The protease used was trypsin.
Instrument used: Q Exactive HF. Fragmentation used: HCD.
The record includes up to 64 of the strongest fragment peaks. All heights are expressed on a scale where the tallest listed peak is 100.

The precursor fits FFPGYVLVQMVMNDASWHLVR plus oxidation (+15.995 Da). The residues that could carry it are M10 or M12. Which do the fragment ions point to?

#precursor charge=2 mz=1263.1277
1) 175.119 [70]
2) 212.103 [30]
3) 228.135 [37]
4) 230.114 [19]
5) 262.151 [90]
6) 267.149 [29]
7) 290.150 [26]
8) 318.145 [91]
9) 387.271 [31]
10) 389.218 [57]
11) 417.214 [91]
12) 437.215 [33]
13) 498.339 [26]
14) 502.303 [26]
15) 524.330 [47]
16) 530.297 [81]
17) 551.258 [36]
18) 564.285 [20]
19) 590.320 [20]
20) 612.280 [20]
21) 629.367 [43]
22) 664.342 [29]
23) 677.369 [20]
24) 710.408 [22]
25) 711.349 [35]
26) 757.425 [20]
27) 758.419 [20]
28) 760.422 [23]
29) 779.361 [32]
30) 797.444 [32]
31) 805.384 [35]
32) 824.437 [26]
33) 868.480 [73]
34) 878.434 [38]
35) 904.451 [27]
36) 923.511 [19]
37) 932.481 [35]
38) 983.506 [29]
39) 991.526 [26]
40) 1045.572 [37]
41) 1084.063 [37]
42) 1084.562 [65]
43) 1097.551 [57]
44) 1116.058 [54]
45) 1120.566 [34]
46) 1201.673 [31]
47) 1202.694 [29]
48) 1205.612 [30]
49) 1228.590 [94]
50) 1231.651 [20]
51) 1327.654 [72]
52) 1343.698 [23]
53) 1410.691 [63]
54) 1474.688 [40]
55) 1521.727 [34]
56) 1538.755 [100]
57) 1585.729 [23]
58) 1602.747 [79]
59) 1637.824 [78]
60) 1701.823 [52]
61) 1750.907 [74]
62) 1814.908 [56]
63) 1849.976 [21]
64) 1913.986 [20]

The fragment evidence, y11++ at 664.342, y10 at 1228.590 and y11 at 1327.654, agrees with M10 but not with M12. So it is M10: FFPGYVLVQM(+15.99)VMNDASWHLVR.

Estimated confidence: secure
Matched peaks: 175.119 (y1); 387.271 (y3); 524.330 (y4); 710.408 (y5); 797.444 (y6); 868.480 (y7); 983.506 (y8); 1097.551 (y9); 1228.590 (y10); 1327.654 (y11); 664.342 (y11++); 1474.688 (y12); 1602.747 (y13); 1701.823 (y14); 1814.908 (y15); 1913.986 (y16); 1116.058 (y19++); 612.280 (b5); 711.349 (b6); 824.437 (b7); 923.511 (b8); 1538.755 (y13-CH4SO); 1585.729 (y13-NH3); 1637.824 (y14-CH4SO); 1750.907 (y15-CH4SO); 1849.976 (y16-CH4SO); 1084.063 (y19-CH4SO++); 1410.691 (b12-H2O); 267.149 (a2); 318.145 (internal-PGY); 417.214 (internal-PGYV); 530.297 (internal-PGYVL); 629.367 (internal-PGYVLV); 1084.562 (y19-CH4SO++ M+1)